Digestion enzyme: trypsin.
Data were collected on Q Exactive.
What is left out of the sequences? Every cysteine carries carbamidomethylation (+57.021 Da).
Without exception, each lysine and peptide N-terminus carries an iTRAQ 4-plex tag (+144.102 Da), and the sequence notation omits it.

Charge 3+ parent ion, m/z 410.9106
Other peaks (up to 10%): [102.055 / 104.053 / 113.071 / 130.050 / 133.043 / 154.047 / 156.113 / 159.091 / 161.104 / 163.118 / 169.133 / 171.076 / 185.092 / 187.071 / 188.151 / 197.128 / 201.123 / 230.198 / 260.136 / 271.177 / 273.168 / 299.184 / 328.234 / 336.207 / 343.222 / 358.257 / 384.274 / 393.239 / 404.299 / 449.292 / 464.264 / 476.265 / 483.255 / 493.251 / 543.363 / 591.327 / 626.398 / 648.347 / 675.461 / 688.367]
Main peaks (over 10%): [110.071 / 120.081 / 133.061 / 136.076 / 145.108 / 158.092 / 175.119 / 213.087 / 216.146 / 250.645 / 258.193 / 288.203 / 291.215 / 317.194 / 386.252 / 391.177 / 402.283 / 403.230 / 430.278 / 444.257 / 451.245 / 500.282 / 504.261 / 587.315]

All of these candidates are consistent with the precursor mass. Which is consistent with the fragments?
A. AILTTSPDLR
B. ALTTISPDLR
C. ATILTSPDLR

ATILTSPDLR (C).

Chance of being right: 0.99
Peak annotations: 145.108 -> tag ion; 158.092 -> y1-NH3; 175.119 -> y1; 185.092 -> SP internal; 188.151 -> a1; 213.087 -> PD internal; 216.146 -> b1; 250.645 -> y4++; 271.177 -> y2-NH3; 288.203 -> y2; 299.184 -> b2-H2O; 317.194 -> b2; 402.283 -> a3; 403.230 -> y3; 430.278 -> b3; 483.255 -> y4-NH3; 500.282 -> y4; 543.363 -> b4; 587.315 -> y5; 626.398 -> b5-H2O; 688.367 -> y6